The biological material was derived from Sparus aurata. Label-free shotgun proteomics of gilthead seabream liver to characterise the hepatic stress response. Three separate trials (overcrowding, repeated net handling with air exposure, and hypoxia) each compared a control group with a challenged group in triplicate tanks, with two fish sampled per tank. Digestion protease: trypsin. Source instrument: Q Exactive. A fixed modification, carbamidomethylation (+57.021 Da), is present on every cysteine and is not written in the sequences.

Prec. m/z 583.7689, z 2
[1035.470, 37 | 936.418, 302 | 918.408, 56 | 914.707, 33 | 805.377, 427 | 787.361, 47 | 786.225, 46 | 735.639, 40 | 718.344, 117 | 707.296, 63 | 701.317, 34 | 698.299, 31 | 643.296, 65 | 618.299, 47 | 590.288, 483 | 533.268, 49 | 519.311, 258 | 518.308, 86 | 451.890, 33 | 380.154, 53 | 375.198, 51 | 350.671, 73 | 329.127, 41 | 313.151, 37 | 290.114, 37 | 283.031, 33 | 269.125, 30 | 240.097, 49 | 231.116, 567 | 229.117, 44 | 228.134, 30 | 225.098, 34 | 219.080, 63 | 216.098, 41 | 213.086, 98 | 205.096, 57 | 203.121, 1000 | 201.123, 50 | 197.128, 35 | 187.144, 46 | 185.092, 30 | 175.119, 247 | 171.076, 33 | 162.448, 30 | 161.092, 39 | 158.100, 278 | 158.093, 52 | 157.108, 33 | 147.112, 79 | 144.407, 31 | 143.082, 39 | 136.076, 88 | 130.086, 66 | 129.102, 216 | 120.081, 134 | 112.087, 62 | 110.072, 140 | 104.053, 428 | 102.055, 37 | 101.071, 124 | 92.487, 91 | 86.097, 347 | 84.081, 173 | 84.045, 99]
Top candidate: MVMSQGGTAER, very high, 99%
Mods: none; Theoretical neutral mass: 1165.5220 Da; Precursor error: +1.1 ppm; Share of listed intensity explained: 58%; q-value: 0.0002; Protein match: Spermatogenesis-associated serine-rich protein 2-like (spats2, A0A671U430); Location: 21-31; Protein's organism: Sparus aurata; Precursor neutral mass: 1165.523 Da
Assigned peaks:
203.121 a2
231.116 b2
590.288 y6
104.053 Imm-M
805.377 y8
936.418 y9
175.119 y1
101.071 Imm-Q
718.344 y7
84.045 Imm-E-H2O
350.671 y7-H2O^2
219.080 internal MS
112.087 Imm-R-NH3
918.408 y9-H2O
158.093 y1-NH3
375.198 y3
533.268 y5
787.361 y8-H2O
216.098 internal SQ
102.055 Imm-E
701.317 y7-NH3
157.108 y1-H2O